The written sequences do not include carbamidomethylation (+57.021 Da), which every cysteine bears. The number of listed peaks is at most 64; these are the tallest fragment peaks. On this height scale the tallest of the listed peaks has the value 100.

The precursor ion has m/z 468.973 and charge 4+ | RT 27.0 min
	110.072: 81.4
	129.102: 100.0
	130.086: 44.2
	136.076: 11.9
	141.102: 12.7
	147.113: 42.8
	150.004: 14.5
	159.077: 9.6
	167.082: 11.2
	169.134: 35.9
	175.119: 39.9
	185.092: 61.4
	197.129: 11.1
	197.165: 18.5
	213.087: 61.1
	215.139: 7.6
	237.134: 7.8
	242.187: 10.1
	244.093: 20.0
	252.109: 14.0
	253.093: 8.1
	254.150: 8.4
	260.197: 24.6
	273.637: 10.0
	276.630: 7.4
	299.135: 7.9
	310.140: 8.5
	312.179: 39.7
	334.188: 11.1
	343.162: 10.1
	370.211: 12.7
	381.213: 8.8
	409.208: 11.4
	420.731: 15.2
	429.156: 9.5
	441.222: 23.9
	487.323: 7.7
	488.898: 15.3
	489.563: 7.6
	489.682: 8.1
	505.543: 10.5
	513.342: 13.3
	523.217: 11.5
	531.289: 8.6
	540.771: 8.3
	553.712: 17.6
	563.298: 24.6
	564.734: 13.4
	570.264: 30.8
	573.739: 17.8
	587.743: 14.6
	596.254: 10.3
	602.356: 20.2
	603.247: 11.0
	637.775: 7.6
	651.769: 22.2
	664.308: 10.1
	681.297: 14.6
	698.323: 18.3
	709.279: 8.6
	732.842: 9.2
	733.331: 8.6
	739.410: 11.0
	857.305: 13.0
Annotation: y1 147.11, y2 260.20, y4 487.32, y5 602.36, y6 739.41, y6^2 370.21, y7^2 420.73, y11^2 664.31, y12^2 732.84, y12^3 488.90, b2 213.09, b3 310.14, b4 409.21, b5^2 273.64, b13^3 505.54, y1-H2O 129.10, y1-NH3 130.09, y2-H2O 242.19, y9-H2O^2 540.77, a2 185.09, a4 381.21, internal-PVH 334.19, internal-DQV 343.16, immonium H 110.07
Match: PDPVHNN(deam)EETHDQVLK
Reliability: weak, 50%
Other candidates: PDPVHN(deam)NEETHDQVLK, weak, 50%
Organism: Homo sapiens
Neutral mass: 1871.863 Da

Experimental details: Sampled organism(s): Homo sapiens. Enzyme used for proteolysis: trypsin. Fragmentation type: HCD.